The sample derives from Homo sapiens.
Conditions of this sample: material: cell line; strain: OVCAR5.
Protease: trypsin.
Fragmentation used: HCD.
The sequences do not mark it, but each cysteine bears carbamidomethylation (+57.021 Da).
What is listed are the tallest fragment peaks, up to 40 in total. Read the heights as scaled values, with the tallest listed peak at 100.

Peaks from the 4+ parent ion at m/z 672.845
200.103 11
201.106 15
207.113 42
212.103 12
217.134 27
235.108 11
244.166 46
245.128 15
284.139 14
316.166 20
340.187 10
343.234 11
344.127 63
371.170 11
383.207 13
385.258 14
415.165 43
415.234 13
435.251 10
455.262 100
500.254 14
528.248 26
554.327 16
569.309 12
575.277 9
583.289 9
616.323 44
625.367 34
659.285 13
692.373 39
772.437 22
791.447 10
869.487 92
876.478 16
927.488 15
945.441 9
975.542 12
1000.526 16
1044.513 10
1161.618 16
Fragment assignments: 244.166 is y2+, 455.262 is y4+, 554.327 is y5+, 625.367 is y6+, 772.437 is y7+, 869.487 is y8+, 435.251 is y8++, 1000.526 is y9+, 235.108 is b2+, 945.441 is b9-H2O+, 1044.513 is b10-H2O+, 207.113 is a2+, 212.103 is int(PN), 217.134 is int(PF-CO), 245.128 is int(PF), 284.139 is int(PW), 316.166 is int(PFA), 344.127 is int(PMD), 371.170 is int(SPW), 383.207 is int(PWV), 415.165 is int(PMDA), 415.234 is int(PFAV), 528.248 is int(PMDAL), 659.285 is int(PMDALM)
Ranked matches:
* SFGTTVSPWVVPMDALMPFAVPNPK (prob. 90%)
Modifications: none
Theoretical neutral mass: 2687.3492 Da
Share of listed intensity explained: 73%
Protein match: Fumarylacetoacetase (FAH, P16930)
Protein positions: 254-278
Organism: Homo sapiens